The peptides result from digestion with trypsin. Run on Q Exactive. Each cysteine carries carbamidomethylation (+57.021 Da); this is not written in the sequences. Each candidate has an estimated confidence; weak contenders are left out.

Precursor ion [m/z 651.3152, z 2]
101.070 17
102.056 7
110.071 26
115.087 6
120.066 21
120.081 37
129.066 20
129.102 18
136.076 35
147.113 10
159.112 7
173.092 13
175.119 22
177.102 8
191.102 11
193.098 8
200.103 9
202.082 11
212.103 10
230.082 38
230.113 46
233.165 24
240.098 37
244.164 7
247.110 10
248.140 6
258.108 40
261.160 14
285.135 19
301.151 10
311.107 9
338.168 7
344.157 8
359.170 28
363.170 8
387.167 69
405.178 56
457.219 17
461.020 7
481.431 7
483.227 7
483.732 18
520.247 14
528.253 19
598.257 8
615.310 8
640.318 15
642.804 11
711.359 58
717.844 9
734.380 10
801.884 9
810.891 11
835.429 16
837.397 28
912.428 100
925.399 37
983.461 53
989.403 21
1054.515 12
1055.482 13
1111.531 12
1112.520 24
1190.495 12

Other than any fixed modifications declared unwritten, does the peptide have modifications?
No, nothing to report.

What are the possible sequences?
#1 HFAGNLASGGAAGAT: near certain, 99%

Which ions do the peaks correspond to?
y(1)-H2O: 102.056
immonium H: 110.071
y(1): 120.066
immonium F: 120.081
y(2)-H2O: 173.092
y(2): 191.102
internal GAA: 200.103
internal SGG: 202.082
y(3)-H2O: 230.113
b(2): 285.135
y(4)-H2O: 301.151
b(3)-H2O: 338.168
b(11)-H2O^2: 483.227
b(11)-NH3^2: 483.732
b(6): 640.318
precursor-NH3^2: 642.804
b(7): 711.359
b(9)-H2O: 837.397
b(10): 912.428
b(11): 983.461
b(12): 1054.515
b(13): 1111.531

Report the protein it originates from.
ADP/ATP translocase (Ant2, O62526), residues 122 to 136.

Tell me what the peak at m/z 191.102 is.
The ion y(2) gives the peak at m/z 191.102; it corresponds to the last 2 residues (AT), charge 1+.

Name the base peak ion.
The peak at m/z 912.428 belongs to b(10), i.e. the first 10 residues (HFAGNLASGG), charge 1+.